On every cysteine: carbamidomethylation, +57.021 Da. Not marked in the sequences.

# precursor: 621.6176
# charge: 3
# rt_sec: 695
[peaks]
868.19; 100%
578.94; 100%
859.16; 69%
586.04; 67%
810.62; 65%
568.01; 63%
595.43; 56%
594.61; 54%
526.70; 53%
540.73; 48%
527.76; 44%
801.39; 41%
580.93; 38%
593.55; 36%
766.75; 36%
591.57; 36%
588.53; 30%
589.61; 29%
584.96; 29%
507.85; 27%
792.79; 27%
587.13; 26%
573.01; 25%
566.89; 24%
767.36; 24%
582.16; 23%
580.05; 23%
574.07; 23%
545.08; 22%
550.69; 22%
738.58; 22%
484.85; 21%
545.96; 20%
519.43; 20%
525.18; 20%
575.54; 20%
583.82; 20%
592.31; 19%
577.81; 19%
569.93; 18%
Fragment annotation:
- 738.58: y12++
- 766.75: y13++ +G
- 810.62: y14++ +S
- 540.73: y14+++
- 868.19: y15++ +D
- 801.39: b15++
- 859.16: b16++ +D
- 545.08: b11++ or y9++
Likeliest peptide: GADSGEEKEEGINREDK
Reliability: strong, 90%
Mods: none; Theoretical neutral mass: 1861.8290 Da; Bonds covered: 6 of 16; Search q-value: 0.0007; Species: Homo sapiens; Measured neutral mass: 1861.831 Da; Order not fixed by the main ion series: G1-A2, E6-E15

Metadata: Sampled organism(s): Homo sapiens. Recorded for this sample: strain: HEK293 Flp-In T-REx; material: cells; genotype: tetracycline-inducible BirA*-glucocorticoid receptor (wild type GR); extract: normal mouse IgG immunoprecipitation (control). Enzyme: trypsin. Fragment spectra were generated by CID and measured on LTQ Orbitrap Elite. Fragment m/z values are accurate only to about 0.5.